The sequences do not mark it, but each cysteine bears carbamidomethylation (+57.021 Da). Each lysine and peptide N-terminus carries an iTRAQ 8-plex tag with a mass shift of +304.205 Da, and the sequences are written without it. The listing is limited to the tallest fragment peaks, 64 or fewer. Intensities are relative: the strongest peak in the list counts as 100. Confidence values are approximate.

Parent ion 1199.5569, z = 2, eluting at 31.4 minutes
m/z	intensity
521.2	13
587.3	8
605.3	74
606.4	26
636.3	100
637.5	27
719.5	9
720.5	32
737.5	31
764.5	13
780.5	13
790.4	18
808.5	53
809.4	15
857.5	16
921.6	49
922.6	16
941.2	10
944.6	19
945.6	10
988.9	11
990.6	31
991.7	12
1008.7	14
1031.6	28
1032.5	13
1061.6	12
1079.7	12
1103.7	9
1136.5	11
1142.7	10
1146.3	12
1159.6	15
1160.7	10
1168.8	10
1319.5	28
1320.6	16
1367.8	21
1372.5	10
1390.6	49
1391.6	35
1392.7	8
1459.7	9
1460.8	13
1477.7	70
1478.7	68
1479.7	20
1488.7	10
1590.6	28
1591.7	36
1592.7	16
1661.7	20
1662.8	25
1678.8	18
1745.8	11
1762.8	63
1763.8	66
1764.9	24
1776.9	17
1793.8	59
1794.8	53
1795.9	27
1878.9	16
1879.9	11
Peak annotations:
- 605.3: y(5)
- 720.5: y(6)
- 857.5: y(7)
- 944.6: y(8)
- 1031.6: y(9)
- 1159.6: y(10)
- 1319.5: y(11)
- 1390.6: y(12)
- 1477.7: y(13)
- 1590.6: y(14)
- 1762.8: y(16)
- 521.2: b(2)
- 636.3: b(3)
- 737.5: b(4)
- 808.5: b(5)
- 921.6: b(6)
- 1008.7: b(7)
- 1079.7: b(8)
- 1367.8: b(10)
- 1678.8: b(13)
- 1793.8: b(14)
- 587.3: y(5)-H2O
- 1459.7: y(13)-H2O
- 1745.8: y(16)-NH3
- 719.5: b(4)-H2O
- 790.4: b(5)-H2O
- 990.6: b(7)-H2O
- 1061.6: b(8)-H2O
- 780.5: a(5)
- 1661.7: y(15) or b(13)-NH3
- 606.4: y(5) isotope
- 637.5: b(3) isotope
- 809.4: b(5) isotope
- 922.6: b(6) isotope
- 945.6: y(8) isotope
- 991.7: b(7)-H2O isotope
- 1032.5: y(9) isotope
- 1160.7: y(10) isotope
- 1320.6: y(11) isotope
- 1391.6: y(12) isotope
- 1478.7: y(13) isotope
- 1763.8: y(16) isotope
- 1794.8: b(14) isotope
Proposed peptide: SEDTALSACQSSHDSLETR (very high)
Mods: only the fixed ones | Chemical formula: C88[13C]7H156N29[15N]O40S | Precursor error: -1.2 ppm | Share of listed intensity explained: 80% | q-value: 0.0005

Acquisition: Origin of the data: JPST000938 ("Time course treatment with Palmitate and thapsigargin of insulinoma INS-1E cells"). The sample material stems from Rattus rattus. Conditions of this sample: material: INS-1E insulinoma cells; strain: INS-1E. Cleaved with trypsin. Peptides were fragmented with CID and the spectra were recorded on LTQ Orbitrap Velos. Low-resolution MS/MS; allow 0.5 m/z on fragment masses.